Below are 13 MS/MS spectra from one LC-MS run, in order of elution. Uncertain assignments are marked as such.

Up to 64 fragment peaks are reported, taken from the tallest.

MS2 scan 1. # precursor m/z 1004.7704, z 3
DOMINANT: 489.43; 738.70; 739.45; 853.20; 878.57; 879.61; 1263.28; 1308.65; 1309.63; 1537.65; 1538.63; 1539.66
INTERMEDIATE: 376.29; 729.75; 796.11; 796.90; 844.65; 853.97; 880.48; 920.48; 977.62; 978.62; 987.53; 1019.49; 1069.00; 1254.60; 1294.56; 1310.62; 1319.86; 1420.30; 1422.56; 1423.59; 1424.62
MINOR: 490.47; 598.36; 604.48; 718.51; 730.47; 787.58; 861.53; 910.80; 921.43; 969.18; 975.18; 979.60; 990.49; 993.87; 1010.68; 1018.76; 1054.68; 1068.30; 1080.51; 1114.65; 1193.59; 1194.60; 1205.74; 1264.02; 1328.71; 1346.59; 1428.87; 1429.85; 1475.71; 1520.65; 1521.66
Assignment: [TMT6plex]-EC[Carbamidomethyl]GTNEC[Carbamidomethyl]LDNN[Deamidated]GGC[Carbamidomethyl]SHVC[Carbamidomethyl]NDLK[TMT6plex] [0.95]
Chemical formula: C112[13C]8H192N34[15N]2O46S4
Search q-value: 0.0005
Protein match: Low-density lipoprotein receptor (LDLR, P01130)
Location: 312-333
Protein's organism: Homo sapiens
Residues whose order the peaks leave open: E1-E6, G12-S15
Interpreted peaks: 376.29 -> y1+, 489.43 -> y2+, 490.47 -> y2+ isotope, 604.48 -> y3+, 718.51 -> y4+, 738.70 -> y11++, 796.11 -> y12++, 853.20 -> y13++, 861.53 -> y5-NH3+, 878.57 -> y5+, 879.61 -> y5+ isotope, 910.80 -> y14++, 920.48 -> b6+, 921.43 -> b6+ isotope, 977.62 -> y6+, 978.62 -> y6+ isotope, 1018.76 -> b16++, 1068.30 -> b17++, 1080.51 -> b7+, 1114.65 -> y7+, 1193.59 -> b8+, 1194.60 -> b8+ isotope, 1308.65 -> b9+, 1309.63 -> b9+ isotope, 1422.56 -> b10+, 1475.71 -> y11+, 1520.65 -> b11-NH3+, 1521.66 -> b11-NH3+ isotope, 1537.65 -> b11+

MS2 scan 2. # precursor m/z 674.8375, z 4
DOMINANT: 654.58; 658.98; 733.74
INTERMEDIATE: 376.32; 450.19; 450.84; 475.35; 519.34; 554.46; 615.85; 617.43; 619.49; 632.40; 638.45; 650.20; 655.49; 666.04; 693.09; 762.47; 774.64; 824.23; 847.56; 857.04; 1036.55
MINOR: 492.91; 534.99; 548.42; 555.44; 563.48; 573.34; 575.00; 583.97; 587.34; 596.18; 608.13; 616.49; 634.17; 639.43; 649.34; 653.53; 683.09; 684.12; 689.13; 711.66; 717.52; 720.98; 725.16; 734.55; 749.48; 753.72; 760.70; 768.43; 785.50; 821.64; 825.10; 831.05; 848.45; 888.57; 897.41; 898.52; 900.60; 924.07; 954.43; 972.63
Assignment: [TMT6plex]-C[Carbamidomethyl]LM[Oxidation]VTADHGPAVSGAHNTIIC[Carbamidomethyl]AR [0.99]
Chemical formula: C109[13C]4H187N34[15N]O35S3
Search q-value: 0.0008
Protein match: ATP-citrate synthase (ACLY, P53396)
Location: 893-915
Protein's organism: Homo sapiens
Residues whose order the peaks leave open: C1-V4, P10-G14, N17-T18, I20-R23
Interpreted peaks: 475.35 -> a2+, 519.34 -> y4+, 554.46 -> y16+++, 615.85 -> b9++, 632.40 -> y5+, 733.74 -> y14++, 749.48 -> b4+, 762.47 -> y15++, 821.64 -> b14++, 831.05 -> y16++, 847.56 -> y7+, 848.45 -> y7+ isotope, 857.04 -> b15++, 888.57 -> y17++, 924.07 -> y18++, 1036.55 -> b7+

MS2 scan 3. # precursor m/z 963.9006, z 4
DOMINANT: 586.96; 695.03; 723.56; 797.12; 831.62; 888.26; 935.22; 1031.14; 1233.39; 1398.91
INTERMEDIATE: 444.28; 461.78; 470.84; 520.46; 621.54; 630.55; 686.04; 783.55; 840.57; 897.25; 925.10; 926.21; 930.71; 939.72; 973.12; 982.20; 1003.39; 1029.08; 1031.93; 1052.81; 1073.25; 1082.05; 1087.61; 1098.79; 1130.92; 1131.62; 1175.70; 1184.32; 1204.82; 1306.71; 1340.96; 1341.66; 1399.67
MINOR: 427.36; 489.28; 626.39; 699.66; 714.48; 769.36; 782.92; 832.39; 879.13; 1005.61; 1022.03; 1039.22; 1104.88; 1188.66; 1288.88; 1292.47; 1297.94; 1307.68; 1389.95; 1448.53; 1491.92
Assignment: [TMT6plex]-DSGHGSTSVDSEGFSIPDTGSHC[Carbamidomethyl]SSEYAASS[Phospho]PGDR [0.65]; or [TMT6plex]-DSGHGSTSVDSEGFSIPDTGSHC[Carbamidomethyl]SSEY[Phospho]AASSPGDR [0.15]; or [TMT6plex]-DSGHGSTSVDSEGFSIPDTGSHC[Carbamidomethyl]SSEYAAS[Phospho]SPGDR [0.15]
Localization is not certain.
Protein match: Mismatch repair endonuclease PMS2 (PMS2, P54278)
Location: 493-527
Protein's organism: Homo sapiens
Interpreted peaks (first sequence): 444.28 -> y4+, 489.28 -> b3+, 586.96 -> b10++, 626.39 -> b4+, 630.55 -> b11++, 695.03 -> b12++, 723.56 -> b13++, 769.36 -> y7+, 797.12 -> b14++ or y15-H3PO4++, 840.57 -> y8+ or b15++, 879.13 -> b24+++, 897.25 -> b16++, 925.10 -> y17++, 939.72 -> precursor-H3PO4++++, 982.20 -> y19-H3PO4++ or y18++, 1003.39 -> y9+, 1022.03 -> y19-H2O++, 1031.14 -> y19++, 1073.25 -> b20-H2O++, 1082.05 -> b20++ or y21-H3PO4++, 1087.61 -> y20++, 1104.88 -> b31-H3PO4+++, 1130.92 -> y21++, 1184.32 -> y23-H3PO4++, 1188.66 -> b33+++, 1204.82 -> y22++, 1233.39 -> y23++, 1292.47 -> y25-H3PO4++, 1297.94 -> y24++, 1306.71 -> y12+, 1307.68 -> y12+ isotope, 1340.96 -> y25++, 1398.91 -> y26++, 1491.92 -> y28++

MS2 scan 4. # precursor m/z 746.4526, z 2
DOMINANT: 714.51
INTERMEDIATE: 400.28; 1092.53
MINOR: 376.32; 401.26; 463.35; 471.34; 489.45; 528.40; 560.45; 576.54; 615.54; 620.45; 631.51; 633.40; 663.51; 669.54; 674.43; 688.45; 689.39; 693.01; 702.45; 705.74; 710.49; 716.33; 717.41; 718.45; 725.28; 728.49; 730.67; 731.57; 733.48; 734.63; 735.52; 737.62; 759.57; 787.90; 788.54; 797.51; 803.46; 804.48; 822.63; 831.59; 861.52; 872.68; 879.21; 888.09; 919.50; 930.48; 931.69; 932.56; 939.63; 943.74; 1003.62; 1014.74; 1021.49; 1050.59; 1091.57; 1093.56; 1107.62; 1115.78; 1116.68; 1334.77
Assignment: [TMT6plex]-M[Oxidation]TAALQAALK[TMT6plex] [0.90]
Chemical formula: C60[13C]8H120N14[15N]2O18S
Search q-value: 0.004
Protein match: Actin-related protein 2/3 complex subunit 5 (ARPC5, O15511)
Location: 51-60
Protein's organism: Homo sapiens
Residues whose order the peaks leave open: M1-Q6, A7-L9
Interpreted peaks: 376.32 -> y1+, 631.51 -> y4+, 737.62 -> precursor-H2O++

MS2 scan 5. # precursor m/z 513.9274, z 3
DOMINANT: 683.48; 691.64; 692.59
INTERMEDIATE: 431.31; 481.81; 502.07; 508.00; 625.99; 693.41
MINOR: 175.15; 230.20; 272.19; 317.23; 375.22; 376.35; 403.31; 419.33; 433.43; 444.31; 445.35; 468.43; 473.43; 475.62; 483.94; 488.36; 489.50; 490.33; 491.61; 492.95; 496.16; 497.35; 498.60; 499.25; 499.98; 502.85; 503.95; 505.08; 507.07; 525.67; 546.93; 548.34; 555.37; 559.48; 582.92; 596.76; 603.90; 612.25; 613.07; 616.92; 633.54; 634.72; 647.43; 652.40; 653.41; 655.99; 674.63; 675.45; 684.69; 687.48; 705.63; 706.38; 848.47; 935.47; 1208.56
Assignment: [TMT6plex]-SSSNSRSGSR[Deamidated]ER [0.75]; or [TMT6plex]-SSSN[Deamidated]SRSGSRER [0.05]
Localization is not certain.
Protein match: Guanine nucleotide-binding protein-like 1 (GNL1, P36915)
Location: 32-43
Protein's organism: Homo sapiens
Interpreted peaks (first sequence): 175.15 -> y1+, 376.35 -> a2+, 444.31 -> y3-NH3+, 473.43 -> b3-H2O+, 508.00 -> precursor-H2O+++, 548.34 -> y4+, 612.25 -> y11++, 683.48 -> b11++

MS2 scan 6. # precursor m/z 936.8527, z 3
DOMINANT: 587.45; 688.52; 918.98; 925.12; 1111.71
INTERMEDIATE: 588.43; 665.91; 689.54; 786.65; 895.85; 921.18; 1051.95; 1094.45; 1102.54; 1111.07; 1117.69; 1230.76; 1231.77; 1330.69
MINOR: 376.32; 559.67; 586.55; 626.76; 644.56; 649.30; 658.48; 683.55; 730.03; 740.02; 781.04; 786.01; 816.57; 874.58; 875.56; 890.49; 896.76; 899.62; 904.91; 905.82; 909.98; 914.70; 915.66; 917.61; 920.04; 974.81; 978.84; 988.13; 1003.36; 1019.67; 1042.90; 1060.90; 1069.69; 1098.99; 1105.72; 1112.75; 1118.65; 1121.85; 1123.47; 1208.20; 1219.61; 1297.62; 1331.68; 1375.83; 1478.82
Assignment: [TMT6plex]-TITISESGVIGSTLNSTTQTPNK[TMT6plex] picked at isotope +1 [0.99]
Chemical formula: C114[13C]8H209N29[15N]2O43
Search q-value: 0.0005
Protein match: Protein lin-54 homolog (LIN54, Q6MZP7)
Location: 284-306
Protein's organism: Homo sapiens
Residues whose order the peaks leave open: T1-I4, S5-E6, S7-V9, S12-L14, S16-T17, P21-N22
Interpreted peaks: 376.32 -> y1+, 587.45 -> y3+, 588.43 -> y3+ isotope, 644.56 -> b11++, 658.48 -> b4+, 688.52 -> y4+, 689.54 -> y4+ isotope, 786.01 -> b14-H2O++, 816.57 -> y5+, 874.58 -> b6+, 875.56 -> b6+ isotope, 895.85 -> y15++ or b16++, 899.62 -> y6-H2O+, 917.61 -> y6+, 1060.90 -> b19++, 1105.72 -> y8+, 1111.07 -> b20++, 1117.69 -> b9+, 1118.65 -> b9+ isotope, 1219.61 -> y9+, 1230.76 -> b10+, 1231.77 -> b10+ isotope

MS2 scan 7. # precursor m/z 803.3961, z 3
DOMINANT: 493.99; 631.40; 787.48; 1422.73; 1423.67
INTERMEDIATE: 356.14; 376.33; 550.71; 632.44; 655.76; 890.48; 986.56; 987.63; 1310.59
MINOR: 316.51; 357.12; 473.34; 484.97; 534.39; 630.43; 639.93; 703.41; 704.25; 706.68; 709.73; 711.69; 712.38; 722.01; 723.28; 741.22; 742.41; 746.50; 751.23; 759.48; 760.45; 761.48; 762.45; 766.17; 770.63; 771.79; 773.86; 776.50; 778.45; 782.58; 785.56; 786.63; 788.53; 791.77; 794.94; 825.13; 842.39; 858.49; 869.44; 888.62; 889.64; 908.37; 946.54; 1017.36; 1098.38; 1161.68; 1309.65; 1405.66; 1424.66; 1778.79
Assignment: NGMTLLM[Oxidation]MGSADALPEEPSAK[TMT6plex] [0.50]; or NGMTLLMM[Oxidation]GSADALPEEPSAK[TMT6plex] [0.45]
Localization is not certain.
Protein match: Ubiquitin carboxyl-terminal hydrolase 14 (USP14, P54578)
Location: 65-85
Protein's organism: Homo sapiens
Interpreted peaks (first sequence): 376.33 -> y1+, 493.99 -> y7++, 534.39 -> y3+, 550.71 -> y8++, 630.43 -> b6+, 631.40 -> y4+, 632.44 -> y4+ isotope, 655.76 -> b13++, 759.48 -> b7-H2O+, 825.13 -> b16++, 889.64 -> b17++ or y6+, 908.37 -> b8+, 946.54 -> y16++, 986.56 -> y7+, 1309.65 -> b13+, 1405.66 -> b14-NH3+, 1422.73 -> b14+, 1778.79 -> y15+

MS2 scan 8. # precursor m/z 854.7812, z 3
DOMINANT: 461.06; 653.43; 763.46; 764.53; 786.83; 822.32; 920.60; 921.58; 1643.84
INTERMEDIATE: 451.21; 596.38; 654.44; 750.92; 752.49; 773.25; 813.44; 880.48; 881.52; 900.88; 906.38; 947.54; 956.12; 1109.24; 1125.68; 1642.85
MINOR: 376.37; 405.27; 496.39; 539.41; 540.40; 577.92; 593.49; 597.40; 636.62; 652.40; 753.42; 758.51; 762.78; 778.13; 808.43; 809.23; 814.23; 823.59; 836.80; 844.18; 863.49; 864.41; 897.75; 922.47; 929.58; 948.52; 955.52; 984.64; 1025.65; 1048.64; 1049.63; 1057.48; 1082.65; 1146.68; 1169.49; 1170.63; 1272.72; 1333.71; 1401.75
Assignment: [TMT6plex]-VS[Phospho]PGLPSPNLENGAPAVGPVQPR [0.90]
Chemical formula: C107[13C]4H182N30[15N]O36P
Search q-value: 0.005
Protein match: LIM domain-containing protein 1 (LIMD1, Q9UGP4)
Location: 271-293
Protein's organism: Homo sapiens
Residues whose order the peaks leave open: V1-P3, G4-L5, P6-S7, P8-L10, E11-N12, P19-R23
Interpreted peaks: 461.06 -> y9++, 593.49 -> b3+, 596.38 -> y5+, 597.40 -> y5+ isotope, 636.62 -> b10++, 653.43 -> y6+, 654.44 -> y6+ isotope, 750.92 -> y15-H2O++, 752.49 -> y7+, 753.42 -> y7+ isotope, 763.46 -> b5+, 764.53 -> b5+ isotope, 773.25 -> b14-H3PO4++, 786.83 -> b13++, 808.43 -> y16++, 822.32 -> precursor-H3PO4+++, 823.59 -> y8+, 900.88 -> y18++, 906.38 -> b16++ or b17-H3PO4++, 920.60 -> y9+, 921.58 -> y9+ isotope, 929.58 -> b7-H2O+, 947.54 -> b7+, 948.52 -> b7+ isotope, 955.52 -> b17++, 1048.64 -> y11+, 1049.63 -> y11+ isotope, 1642.85 -> b14+, 1643.84 -> b14+ isotope

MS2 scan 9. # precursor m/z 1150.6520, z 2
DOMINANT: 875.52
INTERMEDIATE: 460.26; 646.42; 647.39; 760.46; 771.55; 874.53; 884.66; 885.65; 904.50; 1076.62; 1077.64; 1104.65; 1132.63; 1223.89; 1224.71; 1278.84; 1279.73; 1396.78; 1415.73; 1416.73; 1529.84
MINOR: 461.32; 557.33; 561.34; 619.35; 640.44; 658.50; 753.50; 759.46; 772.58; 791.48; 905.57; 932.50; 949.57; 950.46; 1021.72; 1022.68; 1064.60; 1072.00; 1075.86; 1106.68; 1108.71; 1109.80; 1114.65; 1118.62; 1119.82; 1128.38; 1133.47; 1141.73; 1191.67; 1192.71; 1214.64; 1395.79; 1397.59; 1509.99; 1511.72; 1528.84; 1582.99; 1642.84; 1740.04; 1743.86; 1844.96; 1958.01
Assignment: [TMT6plex]-LLTTILHSDGDLTEQGK[TMT6plex] picked at isotope +1 [0.99]
Chemical formula: C95[13C]8H173N23[15N]2O33
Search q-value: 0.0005
Protein match: Sister chromatid cohesion protein PDS5 homolog B (PDS5B, Q9NTI5)
Location: 853-869
Protein's organism: Homo sapiens
Residues whose order the peaks leave open: L1-T3, G10-D11, T13-E14, Q15-K17
Interpreted peaks: 557.33 -> b3+, 561.34 -> y3+, 640.44 -> b4-H2O+, 658.50 -> b4+, 753.50 -> b5-H2O+, 771.55 -> b5+, 772.58 -> b5+ isotope, 791.48 -> y5+, 884.66 -> b6+, 885.65 -> b6+ isotope, 904.50 -> y6+, 1021.72 -> b7+, 1076.62 -> y8+, 1108.71 -> b8+, 1109.80 -> b8+ isotope, 1191.67 -> y9+, 1223.89 -> b9+, 1278.84 -> y10+, 1395.79 -> b11+, 1415.73 -> y11+, 1511.72 -> y12-NH3+, 1528.84 -> y12+

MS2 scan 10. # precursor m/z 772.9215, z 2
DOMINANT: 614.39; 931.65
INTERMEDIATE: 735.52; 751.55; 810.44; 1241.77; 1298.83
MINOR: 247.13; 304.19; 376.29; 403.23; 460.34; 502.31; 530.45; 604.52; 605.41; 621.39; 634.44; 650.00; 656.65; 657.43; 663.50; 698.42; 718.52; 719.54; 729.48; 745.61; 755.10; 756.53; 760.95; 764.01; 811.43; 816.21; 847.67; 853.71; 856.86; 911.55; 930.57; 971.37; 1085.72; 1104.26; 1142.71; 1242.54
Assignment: [TMT6plex]-AGYITPVPGGVGPM [0.99]
Chemical formula: C68[13C]4H114N15[15N]O19S
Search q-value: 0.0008
Protein match: Bifunctional methylenetetrahydrofolate dehydrogenase/cyclohydrolase, mitochondrial (MTHFD2, P13995)
Location: 302-315
Protein's organism: Homo sapiens
Residues whose order the peaks leave open: A1-I4, P6-V7, P8-G9, P13-M14
Interpreted peaks: 247.13 -> y2+, 304.19 -> y3+, 403.23 -> y4+, 614.39 -> y7+, 634.44 -> b4+, 735.52 -> b5+, 764.01 -> precursor-H2O++, 810.44 -> y9+, 811.43 -> y9+ isotope, 911.55 -> y10+, 931.65 -> b7+, 1085.72 -> b9+, 1142.71 -> b10+, 1241.77 -> b11+, 1298.83 -> b12+

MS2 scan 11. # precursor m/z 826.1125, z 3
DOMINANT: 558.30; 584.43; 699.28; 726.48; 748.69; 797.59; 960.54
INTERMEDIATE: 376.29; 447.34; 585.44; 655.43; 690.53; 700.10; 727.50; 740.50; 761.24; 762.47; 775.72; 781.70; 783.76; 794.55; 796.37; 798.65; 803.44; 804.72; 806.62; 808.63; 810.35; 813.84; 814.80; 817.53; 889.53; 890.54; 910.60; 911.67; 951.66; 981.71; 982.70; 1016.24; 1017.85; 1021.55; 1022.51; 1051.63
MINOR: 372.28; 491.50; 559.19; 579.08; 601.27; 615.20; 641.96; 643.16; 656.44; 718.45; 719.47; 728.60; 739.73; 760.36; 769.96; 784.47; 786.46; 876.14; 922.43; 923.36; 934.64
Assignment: [TMT6plex]-AAAN[Deamidated]GFC[Carbamidomethyl]VFNNVAIAAAHAK[TMT6plex] [0.95]
Chemical formula: C105[13C]8H176N28[15N]2O30S
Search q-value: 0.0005
Protein match: Polyamine deacetylase HDAC10 (HDAC10, Q969S8)
Location: 139-158
Protein's organism: Homo sapiens
Residues whose order the peaks leave open: A1-A2, G5-F6, F9-N10
Interpreted peaks: 372.28 -> b2+, 376.29 -> y1+, 447.34 -> y2+, 491.50 -> y8++, 558.30 -> b4+, 559.19 -> b4+ isotope, 584.43 -> y3+, 641.96 -> b10++, 655.43 -> y4+, 656.44 -> y4+ isotope, 699.28 -> b11++, 726.48 -> y5+, 727.50 -> y5+ isotope, 748.69 -> b12++, 762.47 -> b6+, 797.59 -> y6+, 798.65 -> y6+ isotope, 876.14 -> b15++, 910.60 -> y7+, 922.43 -> b7+, 981.71 -> y8+, 982.70 -> y8+ isotope, 1017.85 -> y17++, 1021.55 -> b8+, 1022.51 -> b8+ isotope

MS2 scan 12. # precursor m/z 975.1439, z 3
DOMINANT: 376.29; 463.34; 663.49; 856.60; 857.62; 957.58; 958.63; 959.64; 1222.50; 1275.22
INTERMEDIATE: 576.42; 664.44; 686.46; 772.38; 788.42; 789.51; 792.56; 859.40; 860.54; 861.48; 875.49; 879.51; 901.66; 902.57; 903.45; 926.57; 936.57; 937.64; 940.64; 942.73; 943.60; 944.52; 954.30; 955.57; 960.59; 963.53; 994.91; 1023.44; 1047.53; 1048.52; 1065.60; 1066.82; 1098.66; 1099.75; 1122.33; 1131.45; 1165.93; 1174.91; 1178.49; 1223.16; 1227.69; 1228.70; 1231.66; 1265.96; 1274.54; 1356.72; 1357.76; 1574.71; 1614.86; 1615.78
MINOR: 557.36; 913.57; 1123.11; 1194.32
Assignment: [TMT6plex]-S[Formyl]IVEGIIEEEEEDEEGSESISK[TMT6plex] [0.85]
Chemical formula: C117[13C]8H201N25[15N]2O52
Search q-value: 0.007
Protein match: Protein phosphatase methylesterase 1 (PPME1, Q9Y570)
Location: 249-270
Protein's organism: Homo sapiens
Residues whose order the peaks leave open: S1-V3, G5-E8, D13-E14
Interpreted peaks: 376.29 -> y1+, 463.34 -> y2+, 557.36 -> b3+, 576.42 -> y3+, 663.49 -> y4+, 664.44 -> y4+ isotope, 686.46 -> b4+, 792.56 -> y5+, 856.60 -> b6+ or b13-H2O++, 879.51 -> y6+, 913.57 -> y14++, 936.57 -> y7+, 937.64 -> y7+ isotope, 1065.60 -> y8+, 1066.82 -> b17++, 1098.66 -> b8+, 1227.69 -> b9+, 1274.54 -> b21++, 1356.72 -> b10+, 1357.76 -> b10+ isotope, 1614.86 -> b12+

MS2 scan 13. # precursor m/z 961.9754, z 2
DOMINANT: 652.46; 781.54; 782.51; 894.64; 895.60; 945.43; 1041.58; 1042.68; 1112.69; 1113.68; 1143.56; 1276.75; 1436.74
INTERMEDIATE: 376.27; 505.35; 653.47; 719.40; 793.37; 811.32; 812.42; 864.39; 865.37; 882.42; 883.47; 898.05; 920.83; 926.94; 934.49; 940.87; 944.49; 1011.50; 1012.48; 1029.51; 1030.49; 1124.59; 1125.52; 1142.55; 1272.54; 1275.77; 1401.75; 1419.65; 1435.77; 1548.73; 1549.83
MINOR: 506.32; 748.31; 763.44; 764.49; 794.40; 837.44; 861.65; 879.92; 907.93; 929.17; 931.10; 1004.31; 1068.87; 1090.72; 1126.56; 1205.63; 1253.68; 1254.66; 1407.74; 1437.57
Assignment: TGESLC[Carbamidomethyl]YAFIEFEK[TMT6plex] [0.99]
Chemical formula: C85[13C]4H132N17[15N]O27S
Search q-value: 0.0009
Protein match: Peptidyl-prolyl cis-trans isomerase-like 4 (PPIL4, Q8WUA2)
Location: 277-290
Protein's organism: Homo sapiens
Residues whose order the peaks leave open: T1-S4
Interpreted peaks: 376.27 -> y1+, 505.35 -> y2+, 506.32 -> y2+ isotope, 652.46 -> y3+, 653.47 -> y3+ isotope, 763.44 -> y4-H2O+, 781.54 -> y4+, 793.37 -> b7-H2O+, 794.40 -> b7-H2O+ isotope, 811.32 -> b7+, 864.39 -> b8-H2O+, 882.42 -> b8+, 894.64 -> y5+, 1011.50 -> b9-H2O+, 1029.51 -> b9+, 1041.58 -> y6+, 1112.69 -> y7+, 1124.59 -> b10-H2O+, 1142.55 -> b10+, 1253.68 -> b11-H2O+, 1254.66 -> b11-H2O+ isotope, 1275.77 -> y8+, 1435.77 -> y9+, 1548.73 -> y10+, 1549.83 -> y10+ isotope

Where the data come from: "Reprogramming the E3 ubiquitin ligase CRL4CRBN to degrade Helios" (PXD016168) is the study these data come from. The material is from Homo sapiens. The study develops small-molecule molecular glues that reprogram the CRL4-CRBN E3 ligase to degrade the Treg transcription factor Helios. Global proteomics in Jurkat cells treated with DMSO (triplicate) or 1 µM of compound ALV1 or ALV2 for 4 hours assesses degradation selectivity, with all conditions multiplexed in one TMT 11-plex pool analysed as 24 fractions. Recorded for this sample: run type: fraction series; strain: Jurkat; material: cells; health: T-cell acute lymphoblastic leukemia cell line; time: 4 hours; tmt channels: vehicle (DMSO) x3, ALV1 1 µM, ALV2 1 µM; fraction: 23. enzyme=trypsin. These are CID spectra acquired on Orbitrap Fusion Lumos. The fragment scans are low resolution (about ±0.5 m/z).